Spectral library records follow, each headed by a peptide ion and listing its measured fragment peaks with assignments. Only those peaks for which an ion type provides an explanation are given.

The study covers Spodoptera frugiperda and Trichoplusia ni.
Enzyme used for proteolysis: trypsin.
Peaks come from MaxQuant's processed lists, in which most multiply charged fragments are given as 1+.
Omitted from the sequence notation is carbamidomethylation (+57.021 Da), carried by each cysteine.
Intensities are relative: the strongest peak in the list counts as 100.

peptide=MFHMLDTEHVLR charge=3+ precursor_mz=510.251
120.081 6 imm. F
175.120 11 y1
251.123 26 a2
269.106 7 internal HM
285.135 12 internal FH
288.204 12 y2
377.715 13 y6 2+
387.273 20 y3
416.176 28 b3
435.229 4 y7 2+
491.769 12 y8 2+
497.219 4 internal HMLD
524.330 54 y4
653.382 4 y5
754.415 5 y6
869.448 25 y7
982.535 23 y8
1113.573 24 y9
1250.630 100 y10
Confidence in the match: 99%